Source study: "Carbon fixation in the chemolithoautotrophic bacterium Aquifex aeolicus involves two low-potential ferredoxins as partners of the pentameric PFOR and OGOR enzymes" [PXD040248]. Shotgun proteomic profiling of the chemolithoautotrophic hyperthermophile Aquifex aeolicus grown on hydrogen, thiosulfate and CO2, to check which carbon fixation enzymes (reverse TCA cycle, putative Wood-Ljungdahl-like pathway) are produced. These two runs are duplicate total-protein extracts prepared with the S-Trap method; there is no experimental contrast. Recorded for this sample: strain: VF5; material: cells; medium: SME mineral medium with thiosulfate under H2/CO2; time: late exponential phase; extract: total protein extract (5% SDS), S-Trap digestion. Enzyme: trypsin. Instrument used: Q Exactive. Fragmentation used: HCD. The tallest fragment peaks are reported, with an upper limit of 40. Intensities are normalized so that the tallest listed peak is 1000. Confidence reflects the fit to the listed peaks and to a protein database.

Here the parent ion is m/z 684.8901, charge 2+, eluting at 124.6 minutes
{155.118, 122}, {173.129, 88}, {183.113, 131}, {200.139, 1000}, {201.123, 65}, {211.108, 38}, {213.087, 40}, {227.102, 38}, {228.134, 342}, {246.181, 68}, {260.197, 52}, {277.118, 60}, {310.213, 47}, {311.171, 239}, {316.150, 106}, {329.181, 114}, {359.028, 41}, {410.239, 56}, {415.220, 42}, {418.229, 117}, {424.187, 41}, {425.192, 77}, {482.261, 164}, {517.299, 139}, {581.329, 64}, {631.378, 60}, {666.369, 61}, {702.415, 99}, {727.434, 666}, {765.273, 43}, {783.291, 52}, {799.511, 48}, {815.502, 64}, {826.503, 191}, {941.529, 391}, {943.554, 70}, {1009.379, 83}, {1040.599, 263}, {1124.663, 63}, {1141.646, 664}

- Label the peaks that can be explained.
  246.18 = y(2) +VK, 418.23 = y(4) +GD, 517.30 = y(5) +V, 727.43 = y(7) +PI, 826.50 = y(8) +V, 941.53 = y(9) +D, 1040.60 = y(10) +V, 1141.65 = y(11) +T, 228.13 = b(2) +NI, 329.18 = b(3) +T, 211.11 = b(2)-NH3, 311.17 = b(3)-H2O, 410.24 = b(4)-H2O, 200.14 = a(2), 173.13 = int. TV-CO, 183.11 = int. TV-H2O, 201.12 = int. TV, 310.21 = int. VPI, 316.15 = int. TVD, 415.22 = int. TVDV, 482.26 = int. PIVGD, 581.33 = int. PIVGDV

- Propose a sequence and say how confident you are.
  NITVDVPIVGDVK - 99%

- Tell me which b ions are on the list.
  b2 and b3.

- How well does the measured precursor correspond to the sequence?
  The calculated m/z is 684.8903, so the error is -0.3 ppm.

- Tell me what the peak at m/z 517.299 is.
  The peak at m/z 517.299 is assigned to y(5), which represents the last 5 residues (VGDVK), charge 1+.

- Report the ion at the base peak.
  The peak at m/z 200.139 belongs to a(2), i.e. the first 2 residues (NI), charge 1+, minus CO.